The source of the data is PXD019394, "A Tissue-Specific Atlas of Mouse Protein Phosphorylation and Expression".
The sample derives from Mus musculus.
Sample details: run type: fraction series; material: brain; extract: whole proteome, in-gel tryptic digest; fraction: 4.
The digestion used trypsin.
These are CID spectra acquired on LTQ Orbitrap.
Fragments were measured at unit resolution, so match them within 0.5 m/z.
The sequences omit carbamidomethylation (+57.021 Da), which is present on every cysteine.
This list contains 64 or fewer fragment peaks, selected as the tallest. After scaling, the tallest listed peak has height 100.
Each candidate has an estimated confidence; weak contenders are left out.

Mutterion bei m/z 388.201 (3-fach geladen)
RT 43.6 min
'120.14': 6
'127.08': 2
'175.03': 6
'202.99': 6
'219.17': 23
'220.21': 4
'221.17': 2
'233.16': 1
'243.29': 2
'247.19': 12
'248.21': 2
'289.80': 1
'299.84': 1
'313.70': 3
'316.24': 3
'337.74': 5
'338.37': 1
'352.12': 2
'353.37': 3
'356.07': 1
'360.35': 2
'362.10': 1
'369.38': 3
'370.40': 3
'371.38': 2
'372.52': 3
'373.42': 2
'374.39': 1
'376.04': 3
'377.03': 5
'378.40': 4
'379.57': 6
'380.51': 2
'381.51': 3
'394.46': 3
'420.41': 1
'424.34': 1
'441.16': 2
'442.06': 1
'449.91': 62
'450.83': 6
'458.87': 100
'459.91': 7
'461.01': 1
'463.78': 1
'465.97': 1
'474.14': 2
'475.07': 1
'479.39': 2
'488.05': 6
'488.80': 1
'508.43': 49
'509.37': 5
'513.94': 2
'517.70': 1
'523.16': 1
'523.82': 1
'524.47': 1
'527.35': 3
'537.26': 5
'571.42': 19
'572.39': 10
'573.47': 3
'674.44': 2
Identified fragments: y5++ = 337.74, y8++ = 508.43, b3 = 376.04, a1 = 120.14
Interpretation: M(+15.99)PMIWLDLK
Confidence: 0.30
Alternative assignments: DAQSSAKVNSR [0.10]
More than one peptide fits the precursor and some of the fragments.
Measured neutral mass: 1161.581 Da